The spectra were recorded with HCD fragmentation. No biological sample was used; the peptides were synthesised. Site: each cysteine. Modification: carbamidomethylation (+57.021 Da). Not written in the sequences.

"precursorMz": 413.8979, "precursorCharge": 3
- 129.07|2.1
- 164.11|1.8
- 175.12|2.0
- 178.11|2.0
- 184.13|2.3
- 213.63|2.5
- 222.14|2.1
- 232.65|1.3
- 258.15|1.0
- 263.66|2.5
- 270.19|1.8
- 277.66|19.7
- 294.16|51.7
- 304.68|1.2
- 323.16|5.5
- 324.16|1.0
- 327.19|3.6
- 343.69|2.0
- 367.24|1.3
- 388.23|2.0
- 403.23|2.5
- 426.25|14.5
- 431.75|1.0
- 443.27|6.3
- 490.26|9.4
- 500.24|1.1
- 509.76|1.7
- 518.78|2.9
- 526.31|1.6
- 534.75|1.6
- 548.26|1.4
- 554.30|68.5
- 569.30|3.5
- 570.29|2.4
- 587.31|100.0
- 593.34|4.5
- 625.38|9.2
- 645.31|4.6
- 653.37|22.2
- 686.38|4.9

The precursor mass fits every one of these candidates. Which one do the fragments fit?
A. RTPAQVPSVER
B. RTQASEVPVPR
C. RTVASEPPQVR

The answer is RTPAQVPSVER, option A. The counts of b and y ions that match are 15 for A, 2 for B and 2 for C.

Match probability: 99%
What each peak is:
| m/z | ion |
|---|---|
| 175.12 | y1 |
| 178.11 | b3++ |
| 213.63 | b4++ |
| 258.15 | b2 |
| 277.66 | b5++ |
| 294.16 | y5++ |
| 327.19 | b6++ |
| 343.69 | y6++ |
| 403.23 | y3 |
| 426.25 | b4 |
| 490.26 | y4 |
| 526.31 | a5 |
| 554.30 | b5 |
| 569.30 | y5-H2O |
| 570.29 | y5-NH3 |
| 587.31 | y5 |
| 625.38 | a6 |
| 653.37 | b6 |
| 686.38 | y6 |